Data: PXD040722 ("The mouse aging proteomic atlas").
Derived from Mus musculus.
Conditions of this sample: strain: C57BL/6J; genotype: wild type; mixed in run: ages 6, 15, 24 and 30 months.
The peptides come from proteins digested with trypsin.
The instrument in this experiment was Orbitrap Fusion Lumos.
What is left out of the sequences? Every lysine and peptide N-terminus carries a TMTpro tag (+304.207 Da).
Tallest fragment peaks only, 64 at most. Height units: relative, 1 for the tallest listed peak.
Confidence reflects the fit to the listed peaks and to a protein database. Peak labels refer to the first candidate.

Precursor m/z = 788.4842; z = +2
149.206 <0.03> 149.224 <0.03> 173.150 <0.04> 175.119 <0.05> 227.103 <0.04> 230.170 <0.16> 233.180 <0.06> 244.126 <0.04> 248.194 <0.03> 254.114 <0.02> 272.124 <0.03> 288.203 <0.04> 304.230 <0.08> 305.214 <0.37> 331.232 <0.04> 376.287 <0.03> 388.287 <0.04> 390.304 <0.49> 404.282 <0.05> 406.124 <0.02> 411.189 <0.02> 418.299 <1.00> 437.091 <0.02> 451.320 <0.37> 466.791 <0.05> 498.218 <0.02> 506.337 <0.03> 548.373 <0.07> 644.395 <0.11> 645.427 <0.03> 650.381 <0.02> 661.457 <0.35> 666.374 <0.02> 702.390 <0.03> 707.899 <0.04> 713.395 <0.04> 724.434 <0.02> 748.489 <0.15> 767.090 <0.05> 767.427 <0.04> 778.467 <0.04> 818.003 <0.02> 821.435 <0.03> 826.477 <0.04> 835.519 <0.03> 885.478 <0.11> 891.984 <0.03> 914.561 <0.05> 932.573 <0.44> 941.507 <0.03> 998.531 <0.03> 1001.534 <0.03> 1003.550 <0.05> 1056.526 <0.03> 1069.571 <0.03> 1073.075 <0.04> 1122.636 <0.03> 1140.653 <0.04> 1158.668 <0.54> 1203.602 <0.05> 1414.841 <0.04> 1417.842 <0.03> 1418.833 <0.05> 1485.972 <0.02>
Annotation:
ion	m/z
y1 +K	451.320
y3 +PI	661.457
y4 +S	748.489
y5 +S	835.519
y6 +P	932.573
y6^2	466.791
y8 +PE	1158.668
b1 +I	418.299
b3 +PE	644.395
y6-H2O	914.561
y8-H2O	1140.653
a1	390.304
internal PE	227.103
internal PSS-H2O	254.114
internal PSS	272.124
internal PEPS	411.189
internal PEPSS	498.218
cleaved tag	305.214
Putative peptide: IPEPSSPIK, 0.98
Modifications: only the fixed ones
Error: +0.6 ppm
Explained intensity: 69%
Neutral mass: 1574.954 Da